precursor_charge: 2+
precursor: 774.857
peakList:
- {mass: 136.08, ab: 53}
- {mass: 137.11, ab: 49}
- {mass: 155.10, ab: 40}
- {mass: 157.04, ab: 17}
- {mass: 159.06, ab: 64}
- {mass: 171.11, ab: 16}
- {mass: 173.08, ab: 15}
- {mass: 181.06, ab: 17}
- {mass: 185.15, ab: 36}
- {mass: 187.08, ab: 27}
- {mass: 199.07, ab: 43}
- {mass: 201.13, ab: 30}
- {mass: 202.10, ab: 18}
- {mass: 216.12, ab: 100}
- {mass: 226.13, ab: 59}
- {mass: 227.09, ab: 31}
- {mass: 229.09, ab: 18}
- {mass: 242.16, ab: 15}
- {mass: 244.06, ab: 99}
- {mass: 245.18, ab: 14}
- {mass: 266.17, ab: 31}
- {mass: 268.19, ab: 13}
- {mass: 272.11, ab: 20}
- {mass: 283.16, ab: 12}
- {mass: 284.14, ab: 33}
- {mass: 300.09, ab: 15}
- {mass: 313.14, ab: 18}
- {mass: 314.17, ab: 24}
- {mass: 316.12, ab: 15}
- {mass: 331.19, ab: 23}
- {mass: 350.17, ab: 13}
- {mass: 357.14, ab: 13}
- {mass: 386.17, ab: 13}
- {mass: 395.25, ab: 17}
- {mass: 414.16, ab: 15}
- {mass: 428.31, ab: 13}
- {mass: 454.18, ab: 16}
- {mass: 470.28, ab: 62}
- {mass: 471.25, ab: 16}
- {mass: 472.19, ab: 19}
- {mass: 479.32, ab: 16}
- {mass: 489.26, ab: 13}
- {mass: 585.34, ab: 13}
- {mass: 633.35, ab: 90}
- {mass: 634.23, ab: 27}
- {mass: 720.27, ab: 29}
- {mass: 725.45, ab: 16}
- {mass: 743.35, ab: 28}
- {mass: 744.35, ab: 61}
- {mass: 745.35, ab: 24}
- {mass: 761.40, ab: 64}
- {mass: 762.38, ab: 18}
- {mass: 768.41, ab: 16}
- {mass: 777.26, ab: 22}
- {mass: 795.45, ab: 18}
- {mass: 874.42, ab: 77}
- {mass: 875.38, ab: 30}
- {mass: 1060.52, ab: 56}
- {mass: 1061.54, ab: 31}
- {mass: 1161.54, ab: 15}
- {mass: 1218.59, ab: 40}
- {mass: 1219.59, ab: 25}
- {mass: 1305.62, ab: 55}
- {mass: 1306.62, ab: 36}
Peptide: NESGTWIQYGEEK[Label:13C(6)15N(2)]
Est. probability: 99%
PTMs: a heavy SILAC label on K13 | Monoisotopic mass: 1547.6984 Da | Matched intensity: 63% | Backbone bonds with an ion: 10 of 12 | Taxon: Homo sapiens | Order not fixed by the main ion series: N1-E2, G10-E11
Peak identities:
y1 155.10
y2 284.14
y4 470.28
y5 633.35
y6 761.40
y7 874.42
y8 1060.52
y9 1161.54
y10 1218.59
y11 1305.62
b2 244.06
b3 331.19
b5 489.26
y2-H2O 266.17
y3-H2O 395.25
y6-H2O 743.35
b2-H2O 226.13
b3-H2O 313.14
b3-NH3 314.17
b5-NH3 472.19
a2 216.12
Y immonium 136.08
W immonium 159.06
y5 isotope 634.23
y6 isotope 762.38
y7 isotope 875.38
y8 isotope 1061.54
y10 isotope 1219.59
y11 isotope 1306.62

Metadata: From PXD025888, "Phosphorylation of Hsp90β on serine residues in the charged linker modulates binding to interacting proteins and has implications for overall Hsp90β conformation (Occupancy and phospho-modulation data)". Biological source: Homo sapiens. Mass spectrometer used: Orbitrap Fusion. Fragment m/z values are accurate only to about 0.5.